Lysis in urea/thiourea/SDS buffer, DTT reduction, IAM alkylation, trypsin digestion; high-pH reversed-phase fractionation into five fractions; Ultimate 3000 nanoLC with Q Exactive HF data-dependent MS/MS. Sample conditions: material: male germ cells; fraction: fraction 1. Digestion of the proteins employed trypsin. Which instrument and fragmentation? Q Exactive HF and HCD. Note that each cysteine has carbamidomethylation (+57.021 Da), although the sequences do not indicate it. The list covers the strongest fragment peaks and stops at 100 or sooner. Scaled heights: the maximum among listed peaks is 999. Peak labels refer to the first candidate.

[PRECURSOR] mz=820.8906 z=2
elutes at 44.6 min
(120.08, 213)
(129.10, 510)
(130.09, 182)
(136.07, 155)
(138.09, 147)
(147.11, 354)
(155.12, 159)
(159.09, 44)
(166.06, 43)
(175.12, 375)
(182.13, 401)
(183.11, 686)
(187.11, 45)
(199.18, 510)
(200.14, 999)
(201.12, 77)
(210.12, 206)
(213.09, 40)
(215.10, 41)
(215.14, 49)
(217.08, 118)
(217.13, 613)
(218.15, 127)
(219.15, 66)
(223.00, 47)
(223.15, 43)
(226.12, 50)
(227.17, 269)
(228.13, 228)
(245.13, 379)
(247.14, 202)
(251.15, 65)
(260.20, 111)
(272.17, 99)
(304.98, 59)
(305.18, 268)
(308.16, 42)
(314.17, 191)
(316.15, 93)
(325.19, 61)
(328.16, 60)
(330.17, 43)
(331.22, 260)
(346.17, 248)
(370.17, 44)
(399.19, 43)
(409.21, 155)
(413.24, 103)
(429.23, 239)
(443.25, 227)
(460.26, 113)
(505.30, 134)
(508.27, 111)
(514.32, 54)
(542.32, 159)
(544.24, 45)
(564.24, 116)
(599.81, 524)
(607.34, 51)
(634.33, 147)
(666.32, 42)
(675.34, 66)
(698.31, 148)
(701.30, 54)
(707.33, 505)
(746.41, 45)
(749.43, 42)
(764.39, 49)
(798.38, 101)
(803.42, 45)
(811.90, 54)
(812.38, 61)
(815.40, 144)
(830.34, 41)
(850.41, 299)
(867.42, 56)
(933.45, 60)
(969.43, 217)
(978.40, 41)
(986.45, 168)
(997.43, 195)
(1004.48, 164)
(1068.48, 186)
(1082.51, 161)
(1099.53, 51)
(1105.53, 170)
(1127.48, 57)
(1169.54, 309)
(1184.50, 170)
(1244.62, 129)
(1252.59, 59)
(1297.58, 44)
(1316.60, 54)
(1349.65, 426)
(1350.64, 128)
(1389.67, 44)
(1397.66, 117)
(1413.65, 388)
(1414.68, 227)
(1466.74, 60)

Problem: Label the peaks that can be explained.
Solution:
ion	m/z
y1 +K	147.11
y2 +A	218.15
y3 +S	305.18
y5 +SI	505.30
y6 +E	634.33
y8 +SE	850.41
y9 +M[Oxidation]	997.43
y10 +A	1068.48
y11 +T	1169.54
y12 +F	1316.60
y13 +P	1413.65
y13 2+	707.33
b2 +QV	228.13
b3 +P	325.19
y1-H2O	129.10
y1-NH3	130.09
y2-NH3	201.12
y9-CH4SO	933.45
y10-CH4SO	1004.48
y11-CH4SO	1105.53
y12-CH4SO	1252.59
y13-CH4SO	1349.65
y13-H2O 2+	698.31
b2-H2O	210.12
b3-NH3	308.16
a2	200.14
parent-NH3 2+	812.38
internal PFT-H2O	328.16
internal PFT	346.17
internal PFTAM[Oxidation]	564.24
immonium F	120.08

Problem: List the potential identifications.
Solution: QVPFTAM[Oxidation]SEESISAK
Confidence in the match: 0.99
Another precursor seems to contribute: IITDVIGNPEEERR, charge 2, m/z 820.93; its peaks: y1 175.12, b2 227.17, y2 331.22, b4 443.25, y3 460.26, b5 542.32, y6 815.40, y8 986.45, y12 1414.68, b13 1466.74